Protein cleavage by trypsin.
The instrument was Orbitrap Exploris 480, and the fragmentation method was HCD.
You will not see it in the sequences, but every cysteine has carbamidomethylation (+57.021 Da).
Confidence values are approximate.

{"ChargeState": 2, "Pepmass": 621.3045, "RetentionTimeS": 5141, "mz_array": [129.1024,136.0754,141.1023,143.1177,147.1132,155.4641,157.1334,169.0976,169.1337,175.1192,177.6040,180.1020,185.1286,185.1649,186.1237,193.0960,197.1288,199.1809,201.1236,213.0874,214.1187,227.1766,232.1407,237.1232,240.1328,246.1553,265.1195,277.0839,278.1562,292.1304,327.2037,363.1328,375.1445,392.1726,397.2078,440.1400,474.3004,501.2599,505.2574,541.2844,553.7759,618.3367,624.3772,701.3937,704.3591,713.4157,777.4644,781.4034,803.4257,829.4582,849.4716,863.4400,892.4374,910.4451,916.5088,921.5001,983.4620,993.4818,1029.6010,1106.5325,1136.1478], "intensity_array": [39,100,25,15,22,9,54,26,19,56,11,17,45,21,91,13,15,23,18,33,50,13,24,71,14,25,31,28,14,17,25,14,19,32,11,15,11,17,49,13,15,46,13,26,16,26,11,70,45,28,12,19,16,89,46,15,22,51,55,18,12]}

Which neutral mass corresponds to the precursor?
From (m/z − 1.00728) × 2 we get 1240.594 Da.

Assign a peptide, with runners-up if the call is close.
1. ALM(ox)EYLLCGR (99%)

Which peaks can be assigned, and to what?
immonium Y (136.08), y7+ (910.45), y6+ (781.40), y1+ (175.12), a2+ (157.13), y8-CH4SO+ (993.48), y4+ (505.26), y5+ (618.34), b2+ (185.13), y3+ (392.17), y2+ (232.14), y3-NH3+ (375.14), y7-H2O+ (892.44), b4-CH4SO+ (397.21)
Looks chimeric with: NVLIVDDSIVR (2+, m/z 621.86): b2+ (214.12), b3+ (327.20), y4+ (474.30), y6+ (704.36), y7+ (803.43), y8+ (916.51), y9+ (1029.60)